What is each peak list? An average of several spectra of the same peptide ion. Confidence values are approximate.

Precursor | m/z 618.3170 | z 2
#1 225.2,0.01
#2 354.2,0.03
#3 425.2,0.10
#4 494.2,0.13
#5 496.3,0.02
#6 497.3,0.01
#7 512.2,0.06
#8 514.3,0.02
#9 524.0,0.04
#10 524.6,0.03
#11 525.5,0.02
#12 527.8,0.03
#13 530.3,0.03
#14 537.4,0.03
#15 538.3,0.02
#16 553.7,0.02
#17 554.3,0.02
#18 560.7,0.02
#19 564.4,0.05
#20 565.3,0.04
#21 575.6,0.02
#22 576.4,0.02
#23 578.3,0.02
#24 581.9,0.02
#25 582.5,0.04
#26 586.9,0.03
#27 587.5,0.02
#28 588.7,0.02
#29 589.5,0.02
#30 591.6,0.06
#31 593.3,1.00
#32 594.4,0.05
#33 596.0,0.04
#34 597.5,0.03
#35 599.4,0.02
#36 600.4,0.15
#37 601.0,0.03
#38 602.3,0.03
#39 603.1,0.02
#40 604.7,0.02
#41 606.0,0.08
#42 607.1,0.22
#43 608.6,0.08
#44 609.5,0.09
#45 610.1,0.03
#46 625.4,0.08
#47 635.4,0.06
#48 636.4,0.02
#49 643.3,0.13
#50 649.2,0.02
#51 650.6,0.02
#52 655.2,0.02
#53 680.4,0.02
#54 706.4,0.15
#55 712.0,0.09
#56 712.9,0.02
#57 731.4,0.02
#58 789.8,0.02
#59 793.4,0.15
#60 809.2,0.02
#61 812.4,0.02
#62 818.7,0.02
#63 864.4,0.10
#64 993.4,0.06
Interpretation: ELEASLPSSFR
P(correct): 99%
Modified residues: none | Monoisotopic mass: 1234.6194 Da | Cleavages seen: 6 of 10 | From protein: Putative methyltransferase SPBC8D2.16c (pi049, O13641) | Protein positions: 246-256 | Stretches of unproven order: E1-L2, S8-R11
Fragment ions:
ion	m/z
y4	496.3
y5	593.3
y6	706.4
y7	793.4
y8	864.4
y9	993.4
b5	530.3
b6	643.3
b3-18	354.2
b4-18	425.2
b5-18	512.2
b6-18	625.4
prec-18^2	609.5
y5 13C	594.4

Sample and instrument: The sample was sourced from Schizosaccharomyces pombe. Precursor fragmentation: CID. Expect fragment mass errors of up to 0.5 m/z.